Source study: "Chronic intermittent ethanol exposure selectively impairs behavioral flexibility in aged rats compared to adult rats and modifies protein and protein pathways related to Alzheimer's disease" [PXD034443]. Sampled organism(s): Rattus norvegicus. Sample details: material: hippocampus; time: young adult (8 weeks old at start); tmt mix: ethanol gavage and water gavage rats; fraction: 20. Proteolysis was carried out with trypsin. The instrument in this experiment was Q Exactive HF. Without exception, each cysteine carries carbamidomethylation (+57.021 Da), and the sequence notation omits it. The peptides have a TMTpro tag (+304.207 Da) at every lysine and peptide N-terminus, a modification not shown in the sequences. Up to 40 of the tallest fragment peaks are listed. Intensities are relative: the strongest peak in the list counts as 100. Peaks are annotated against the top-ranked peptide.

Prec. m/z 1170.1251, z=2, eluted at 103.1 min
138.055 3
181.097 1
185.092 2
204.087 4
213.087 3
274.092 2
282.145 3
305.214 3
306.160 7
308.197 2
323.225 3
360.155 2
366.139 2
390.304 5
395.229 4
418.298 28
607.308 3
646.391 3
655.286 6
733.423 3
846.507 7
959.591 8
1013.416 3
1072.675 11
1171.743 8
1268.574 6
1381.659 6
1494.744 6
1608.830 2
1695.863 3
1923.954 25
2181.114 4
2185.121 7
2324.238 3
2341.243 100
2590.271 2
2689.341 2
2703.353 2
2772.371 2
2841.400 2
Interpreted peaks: cleaved tag (305.214), y2 (306.160), a1 (390.304), b1 (418.298), b3 (646.391), y5 (655.286), b4 (733.423), b5 (846.507), b6 (959.591), b7 (1072.675), b8 (1171.743)
Assignment: LPMSIIIVGVGNADFSDMR (high, 99%)
Mods: only the fixed ones
Formula: C97[13C]7H172N24[15N]2O30S2
Calculated mass: 2338.2350 Da
Precursor error: +0.3 ppm
Explained intensity: 30%
Bonds covered: 9 of 18
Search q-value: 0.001
Protein: Copine-6 (Cpne6, A6KH05)
Location: 462-480
Observed mass: 2338.236 Da